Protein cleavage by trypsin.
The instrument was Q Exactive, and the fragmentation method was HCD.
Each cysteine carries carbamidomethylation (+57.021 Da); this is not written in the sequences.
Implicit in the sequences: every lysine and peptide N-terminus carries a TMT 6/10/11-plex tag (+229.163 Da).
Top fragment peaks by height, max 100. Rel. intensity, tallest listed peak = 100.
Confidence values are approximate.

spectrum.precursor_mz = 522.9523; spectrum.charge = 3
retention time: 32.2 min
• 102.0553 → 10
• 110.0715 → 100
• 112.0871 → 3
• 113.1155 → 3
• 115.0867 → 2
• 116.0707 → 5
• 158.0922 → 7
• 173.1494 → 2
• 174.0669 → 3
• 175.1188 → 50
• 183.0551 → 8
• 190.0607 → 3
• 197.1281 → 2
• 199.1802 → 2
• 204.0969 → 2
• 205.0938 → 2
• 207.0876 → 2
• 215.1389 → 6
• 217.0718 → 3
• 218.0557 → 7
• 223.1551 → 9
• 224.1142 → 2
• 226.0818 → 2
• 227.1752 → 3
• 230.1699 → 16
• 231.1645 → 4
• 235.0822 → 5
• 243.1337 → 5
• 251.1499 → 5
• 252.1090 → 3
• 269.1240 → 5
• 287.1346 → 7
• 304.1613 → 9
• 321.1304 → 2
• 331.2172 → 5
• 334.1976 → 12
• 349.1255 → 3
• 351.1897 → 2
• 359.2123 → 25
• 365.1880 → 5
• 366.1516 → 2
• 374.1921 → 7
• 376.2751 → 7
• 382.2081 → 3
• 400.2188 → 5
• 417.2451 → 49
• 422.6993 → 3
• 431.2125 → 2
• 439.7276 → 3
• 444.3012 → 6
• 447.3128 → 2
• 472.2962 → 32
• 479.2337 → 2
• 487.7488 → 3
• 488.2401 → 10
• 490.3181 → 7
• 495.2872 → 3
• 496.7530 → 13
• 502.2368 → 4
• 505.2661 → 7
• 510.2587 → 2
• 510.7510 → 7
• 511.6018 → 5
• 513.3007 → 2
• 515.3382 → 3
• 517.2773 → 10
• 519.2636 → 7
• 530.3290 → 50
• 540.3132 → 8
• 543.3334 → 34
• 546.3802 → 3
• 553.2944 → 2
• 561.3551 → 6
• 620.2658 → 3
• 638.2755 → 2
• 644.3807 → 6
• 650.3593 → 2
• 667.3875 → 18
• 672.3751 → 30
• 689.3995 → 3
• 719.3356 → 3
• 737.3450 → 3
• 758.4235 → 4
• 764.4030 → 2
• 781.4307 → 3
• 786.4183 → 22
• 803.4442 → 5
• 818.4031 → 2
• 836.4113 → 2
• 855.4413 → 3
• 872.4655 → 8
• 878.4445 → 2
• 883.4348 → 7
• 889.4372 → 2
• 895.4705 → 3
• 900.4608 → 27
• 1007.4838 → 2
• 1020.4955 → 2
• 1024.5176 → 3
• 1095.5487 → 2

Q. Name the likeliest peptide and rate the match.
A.
  ELAENNHILER - confident

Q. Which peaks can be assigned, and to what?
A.
ion	m/z
immonium E	102.0553
immonium H	110.0715
immonium R-NH3	112.0871
y1-NH3	158.0922
y1	175.1188
int. IL-CO	199.1802
int. LE-CO	215.1389
int. HI-CO	223.1551
int. NH-CO	224.1142
int. IL	227.1752
tag ion	230.1699
int. LE	243.1337
int. HI	251.1499
int. NH	252.1090
y2-NH3	287.1346
y2	304.1613
a1	331.2172
y5^2	334.1976
b1	359.2123
int. NNH	366.1516
y3-NH3	400.2188
y3	417.2451
y7-NH3^2	439.7276
a2	444.3012
b2	472.2962
int. NNHI	479.2337
b7-H2O^2	510.2587
b7-NH3^2	510.7510
y4-NH3	513.3007
a3	515.3382
parent-NH3^3	517.2773
b7^2	519.2636
y4	530.3290
b3	543.3334
a4	644.3807
y5-NH3	650.3593
y5	667.3875
b4	672.3751
a5	758.4235
y6-NH3	764.4030
y6	781.4307
b5	786.4183
a6	872.4655
y7-NH3	878.4445
b6-NH3	883.4348
y7	895.4705
b6	900.4608
y8-NH3	1007.4838
b7-NH3	1020.4955
y8	1024.5176
y9	1095.5487

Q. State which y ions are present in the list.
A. y1, y2, y3, y4, y5, y6, y7, y8 and y9.

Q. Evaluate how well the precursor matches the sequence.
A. From the calculated m/z, 522.9528, an error of -0.9 ppm follows.

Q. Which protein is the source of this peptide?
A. Serine/threonine-protein kinase TBK1 (Tbk1, D4A7D3), residues 703 to 713.